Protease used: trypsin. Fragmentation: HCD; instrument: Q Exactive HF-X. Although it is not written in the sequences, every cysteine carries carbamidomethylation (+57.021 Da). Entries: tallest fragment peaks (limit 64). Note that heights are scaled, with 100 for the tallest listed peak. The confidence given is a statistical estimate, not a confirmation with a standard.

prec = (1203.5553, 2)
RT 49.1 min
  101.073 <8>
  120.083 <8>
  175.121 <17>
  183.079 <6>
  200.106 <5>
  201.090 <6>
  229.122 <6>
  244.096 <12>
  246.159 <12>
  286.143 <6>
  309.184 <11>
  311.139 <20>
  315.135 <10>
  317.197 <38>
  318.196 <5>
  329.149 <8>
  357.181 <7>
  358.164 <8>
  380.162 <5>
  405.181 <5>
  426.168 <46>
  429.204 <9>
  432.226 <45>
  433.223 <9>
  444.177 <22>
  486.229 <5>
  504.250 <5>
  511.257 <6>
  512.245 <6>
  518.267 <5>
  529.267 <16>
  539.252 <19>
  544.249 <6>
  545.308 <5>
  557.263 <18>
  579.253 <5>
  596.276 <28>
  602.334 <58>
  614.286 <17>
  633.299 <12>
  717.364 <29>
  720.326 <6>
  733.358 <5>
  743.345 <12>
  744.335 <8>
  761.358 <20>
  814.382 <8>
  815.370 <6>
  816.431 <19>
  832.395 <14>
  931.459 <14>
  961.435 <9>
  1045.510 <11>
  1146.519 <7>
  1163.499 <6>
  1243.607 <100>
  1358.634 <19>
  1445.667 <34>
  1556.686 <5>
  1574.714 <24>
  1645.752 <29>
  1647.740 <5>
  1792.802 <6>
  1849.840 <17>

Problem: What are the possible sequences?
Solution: EAQDLGFAESDPTNDVDGIDAAR (99%)

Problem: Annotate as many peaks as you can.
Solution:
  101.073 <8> immonium Q
  120.083 <8> immonium F
  175.121 <17> y1
  183.079 <6> b2-18
  200.106 <5> int(AQ)
  201.090 <6> b2
  229.122 <6> int(DL)
  244.096 <12> int(QD)
  246.159 <12> y2
  286.143 <6> int(DLG)
  309.184 <11> ?
  311.139 <20> b3-18
  315.135 <10> int(AQD)
  317.197 <38> y3
  318.196 <5> ?
  329.149 <8> b3
  357.181 <7> int(QDL)
  358.164 <8> ?
  380.162 <5> ?
  405.181 <5> int(GFAE)
  426.168 <46> b4-18
  429.204 <9> ?
  432.226 <45> y4
  433.223 <9> ?
  444.177 <22> b4
  486.229 <5> ?
  504.250 <5> ?
  511.257 <6> ?
  512.245 <6> ?
  518.267 <5> ?
  529.267 <16> a5
  539.252 <19> b5-18
  544.249 <6> ?
  545.308 <5> y5
  557.263 <18> b5
  579.253 <5> ?
  596.276 <28> b6-18
  602.334 <58> y6
  614.286 <17> b6
  633.299 <12> ?
  717.364 <29> y7
  720.326 <6> ?
  733.358 <5> a7
  743.345 <12> b7-18
  744.335 <8> b7-17
  761.358 <20> b7
  814.382 <8> b8-18
  815.370 <6> b8-17
  816.431 <19> y8
  832.395 <14> b8
  931.459 <14> y9
  961.435 <9> b9
  1045.510 <11> y10
  1146.519 <7> ?
  1163.499 <6> b11
  1243.607 <100> y12
  1358.634 <19> y13
  1445.667 <34> y14
  1556.686 <5> ?
  1574.714 <24> y15
  1645.752 <29> y16
  1647.740 <5> ?
  1792.802 <6> ?
  1849.840 <17> y18

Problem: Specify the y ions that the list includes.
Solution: y1, y2, y3, y4, y5, y6, y7, y8, y9, y10, y12, y13, y14, y15, y16 and y18.